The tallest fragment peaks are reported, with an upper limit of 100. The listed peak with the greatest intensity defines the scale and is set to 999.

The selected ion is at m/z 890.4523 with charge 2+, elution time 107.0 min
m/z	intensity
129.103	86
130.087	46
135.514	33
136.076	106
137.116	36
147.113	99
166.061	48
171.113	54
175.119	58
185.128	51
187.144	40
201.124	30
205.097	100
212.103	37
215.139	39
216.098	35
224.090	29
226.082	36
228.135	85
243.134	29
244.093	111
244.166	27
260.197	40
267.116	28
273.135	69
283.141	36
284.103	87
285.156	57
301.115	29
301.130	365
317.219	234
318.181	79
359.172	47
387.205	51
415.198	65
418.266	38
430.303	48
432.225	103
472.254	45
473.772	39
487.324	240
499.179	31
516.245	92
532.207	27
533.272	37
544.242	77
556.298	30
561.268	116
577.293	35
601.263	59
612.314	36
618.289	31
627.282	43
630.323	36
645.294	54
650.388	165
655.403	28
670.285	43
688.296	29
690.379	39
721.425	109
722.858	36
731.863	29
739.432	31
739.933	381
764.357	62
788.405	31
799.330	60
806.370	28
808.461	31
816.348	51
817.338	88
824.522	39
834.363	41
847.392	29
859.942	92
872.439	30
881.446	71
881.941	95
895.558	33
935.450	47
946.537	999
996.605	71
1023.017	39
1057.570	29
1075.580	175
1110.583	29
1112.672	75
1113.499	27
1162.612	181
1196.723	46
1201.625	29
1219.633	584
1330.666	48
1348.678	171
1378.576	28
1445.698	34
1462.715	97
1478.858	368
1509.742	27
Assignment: FGLNEGSEPQAYGIGLK
Confidence in the match: near certain
Modifications: none; Elemental formula: C80H122N20O26; Precursor mass error: +3.4 ppm; Intensity explained: 61%; Backbone bonds with an ion: 14 of 16; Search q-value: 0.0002; Protein: Electron transfer flavoprotein-ubiquinone oxidoreductase (Etf-QO, Q7JWF1); Precursor neutral mass: 1778.890 Da
Fragment ions:
| m/z | ion |
|---|---|
| 129.10 | y1-H2O |
| 130.09 | y1-NH3 |
| 136.08 | imm. Y |
| 147.11 | y1 |
| 171.11 | int GL |
| 205.10 | b2 |
| 216.10 | int NE-CO |
| 226.08 | int NE-H2O |
| 228.14 | int LN |
| 244.09 | int NE |
| 260.20 | y2 |
| 285.16 | int GLN |
| 301.12 | int NEG |
| 317.22 | y3 |
| 318.18 | b3 |
| 415.20 | b4-NH3 |
| 430.30 | y4 |
| 432.23 | b4 |
| 473.77 | y9++ |
| 487.32 | y5 |
| 533.27 | a5 |
| 544.24 | b5-NH3 |
| 561.27 | b5 |
| 601.26 | b6-NH3 |
| 618.29 | b6 |
| 630.32 | int PQAYGI |
| 650.39 | y6 |
| 688.30 | b7-NH3 |
| 721.43 | y7 |
| 722.86 | y14-H2O++ |
| 731.86 | y14++ |
| 788.41 | y15++ |
| 806.37 | a8 |
| 816.35 | b8-H2O |
| 817.34 | b8-NH3 |
| 834.36 | b8 |
| 881.45 | parent-H2O++ |
| 881.94 | parent-NH3++ |
| 946.54 | y9 |
| 1057.57 | y10-H2O |
| 1075.58 | y10 |
| 1162.61 | y11 |
| 1201.63 | y12-H2O |
| 1219.63 | y12 |
| 1330.67 | y13-H2O |
| 1348.68 | y13 |
| 1462.72 | y14 |

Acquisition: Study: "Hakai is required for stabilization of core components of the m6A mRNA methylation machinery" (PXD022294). Sample species: Drosophila melanogaster. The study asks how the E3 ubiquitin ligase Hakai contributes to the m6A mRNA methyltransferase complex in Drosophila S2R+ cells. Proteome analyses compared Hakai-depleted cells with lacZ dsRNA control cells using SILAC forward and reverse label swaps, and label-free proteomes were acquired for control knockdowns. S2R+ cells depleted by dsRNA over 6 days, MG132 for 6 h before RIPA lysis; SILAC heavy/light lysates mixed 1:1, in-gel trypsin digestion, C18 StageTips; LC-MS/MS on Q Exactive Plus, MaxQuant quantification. Proteins were proteolysed with trypsin. Peptides were fragmented with HCD and the spectra were recorded on Q Exactive Plus.